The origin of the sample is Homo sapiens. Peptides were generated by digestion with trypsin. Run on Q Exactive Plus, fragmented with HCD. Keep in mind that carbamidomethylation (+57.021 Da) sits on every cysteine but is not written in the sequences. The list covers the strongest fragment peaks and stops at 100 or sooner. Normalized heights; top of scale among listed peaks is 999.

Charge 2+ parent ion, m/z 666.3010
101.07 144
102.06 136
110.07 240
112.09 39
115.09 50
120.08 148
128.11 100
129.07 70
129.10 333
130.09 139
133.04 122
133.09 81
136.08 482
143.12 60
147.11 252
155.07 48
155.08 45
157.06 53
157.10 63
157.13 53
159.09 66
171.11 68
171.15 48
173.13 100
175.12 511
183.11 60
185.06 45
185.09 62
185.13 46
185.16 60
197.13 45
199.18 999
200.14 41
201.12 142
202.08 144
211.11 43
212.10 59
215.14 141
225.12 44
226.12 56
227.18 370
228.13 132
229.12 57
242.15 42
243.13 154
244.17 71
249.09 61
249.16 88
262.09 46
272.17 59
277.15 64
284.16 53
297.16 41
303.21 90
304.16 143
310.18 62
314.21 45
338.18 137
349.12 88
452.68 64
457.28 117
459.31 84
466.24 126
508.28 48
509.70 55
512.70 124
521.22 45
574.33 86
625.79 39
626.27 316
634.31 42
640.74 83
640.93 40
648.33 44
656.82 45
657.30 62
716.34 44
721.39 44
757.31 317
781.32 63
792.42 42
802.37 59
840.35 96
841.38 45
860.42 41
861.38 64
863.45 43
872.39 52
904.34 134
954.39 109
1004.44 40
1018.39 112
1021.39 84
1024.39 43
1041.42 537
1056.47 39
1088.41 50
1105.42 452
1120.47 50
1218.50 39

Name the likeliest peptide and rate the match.
LLSNM[+15.9949]MCQYR
P(correct): 98%

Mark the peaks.
101.07 -> imm Q, 112.09 -> imm R-17, 133.04 -> imm C(cam), 136.08 -> imm Y, 175.12 -> y1, 199.18 -> a2, 227.18 -> b2, 314.21 -> b3, 338.18 -> y2, 349.12 -> SNM[+15.9949] internal, 452.68 -> y6^2+, 466.24 -> y3, 509.70 -> y7^2+, 626.27 -> y4, 757.31 -> y5, 840.35 -> y6-64, 904.34 -> y6, 954.39 -> y7-64, 1018.39 -> y7, 1041.42 -> y8-64, 1105.42 -> y8, 1218.50 -> y9

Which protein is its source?
Proteasome subunit beta type-8 (PSMB8, P28062), residues 154 to 163.

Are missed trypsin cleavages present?
No missed sites.

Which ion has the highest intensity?
The ion observed at m/z 199.18 is a2. It represents the first 2 residues (LL), charge 1+, minus CO.